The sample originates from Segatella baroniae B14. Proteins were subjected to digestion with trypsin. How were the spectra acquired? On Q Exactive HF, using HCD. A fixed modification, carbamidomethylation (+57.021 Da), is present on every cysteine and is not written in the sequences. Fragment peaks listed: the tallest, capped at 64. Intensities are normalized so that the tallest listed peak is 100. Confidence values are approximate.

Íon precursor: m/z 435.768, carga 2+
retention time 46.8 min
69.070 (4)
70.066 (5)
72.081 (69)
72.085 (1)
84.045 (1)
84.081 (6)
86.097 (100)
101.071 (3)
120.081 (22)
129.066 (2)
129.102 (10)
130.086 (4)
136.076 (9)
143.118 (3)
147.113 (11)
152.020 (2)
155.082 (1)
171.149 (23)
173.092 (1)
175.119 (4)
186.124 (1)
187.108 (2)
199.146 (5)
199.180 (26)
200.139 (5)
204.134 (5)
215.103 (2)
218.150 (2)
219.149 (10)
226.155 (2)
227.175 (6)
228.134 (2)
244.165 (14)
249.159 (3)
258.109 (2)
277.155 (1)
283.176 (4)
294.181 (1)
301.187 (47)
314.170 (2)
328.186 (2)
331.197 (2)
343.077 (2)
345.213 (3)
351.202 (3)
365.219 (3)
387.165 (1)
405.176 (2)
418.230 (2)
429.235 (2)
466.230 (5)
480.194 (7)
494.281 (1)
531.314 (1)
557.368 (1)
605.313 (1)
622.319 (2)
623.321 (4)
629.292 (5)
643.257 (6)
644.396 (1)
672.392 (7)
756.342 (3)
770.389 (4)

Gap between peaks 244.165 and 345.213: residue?
The difference is 101.048, which corresponds to threonine (T), residue mass 101.048.

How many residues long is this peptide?
8 residues long.

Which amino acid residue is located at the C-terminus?
Lysine [K].

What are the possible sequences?
VVDVLTPK - 98%

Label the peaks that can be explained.
86.097: immonium L/I, 72.081: immonium V, 171.149: a2, 244.165: y2, 147.113: y1, 129.102: y1-H2O, 672.392: y6, 84.081: immonium K-NH3, 199.146: b2, 70.066: immonium P, 130.086: y1-NH3, 345.213: y3, 215.103: internal VD, 328.186: y3-NH3, 314.170: b3, 226.155: y2-H2O, 187.108: internal VD-CO, 429.235: internal DVLT, 557.368: y5
Probable co-eluting peptide: NLIISPSK, charge 2, m/z 436.27; its peaks: 228.134: b2, 331.197: y3, 418.230: y4, 531.314: y5, 644.396: y6